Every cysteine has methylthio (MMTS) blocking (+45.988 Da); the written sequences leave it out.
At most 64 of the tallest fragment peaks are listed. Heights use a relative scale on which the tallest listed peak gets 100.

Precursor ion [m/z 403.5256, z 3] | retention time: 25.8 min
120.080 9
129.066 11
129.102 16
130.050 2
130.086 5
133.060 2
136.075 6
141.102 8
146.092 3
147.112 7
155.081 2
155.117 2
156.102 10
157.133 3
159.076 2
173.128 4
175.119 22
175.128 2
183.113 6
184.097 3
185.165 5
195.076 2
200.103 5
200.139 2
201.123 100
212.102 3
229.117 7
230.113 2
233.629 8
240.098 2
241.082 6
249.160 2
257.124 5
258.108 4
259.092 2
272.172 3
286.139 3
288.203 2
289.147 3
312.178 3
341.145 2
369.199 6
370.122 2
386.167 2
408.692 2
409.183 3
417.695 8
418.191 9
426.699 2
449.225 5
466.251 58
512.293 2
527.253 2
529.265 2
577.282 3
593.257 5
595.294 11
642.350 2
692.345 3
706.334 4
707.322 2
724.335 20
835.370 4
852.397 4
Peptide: DIGAQEEPGHR
Reliability: confident, 99%
Modifications: none; Calculated mass: 1207.5582 Da; Precursor mass error: -2.6 ppm; Explained intensity: 70%; Bonds covered: 9 of 10; Organism: Marchantia polymorpha; Precursor neutral mass: 1207.555 Da; Order taken from the database: D1-I2
Assignments: a2 (201.123) | y4 (466.251) | y1 (175.119) | y6 (724.335) | y5 (595.294) | internal GA (129.066) | y7-NH3++ (418.191) | y7-H2O++ (417.695) | y4++ (233.629) | b2 (229.117) | internal EE-H2O (241.082) | y3 (369.199) | y4-NH3 (449.225) | internal AQ (200.103) | internal GAQ (257.124) | y7-NH3 (835.370) | internal QE (258.108) | y7 (852.397) | y5-H2O (577.282) | b3 (286.139) | y5-H2O++ (289.147) | y2 (312.178) | internal QE-H2O (240.098) | internal PG (155.081) | internal QE-CO (230.113) | internal EE (259.092) | internal GAQE (386.167) | y7++ (426.699)

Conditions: The origin of the sample is Marchantia polymorpha. Proteins were subjected to digestion with trypsin. MS2 spectra: HCD, acquired on Orbitrap Exploris 480.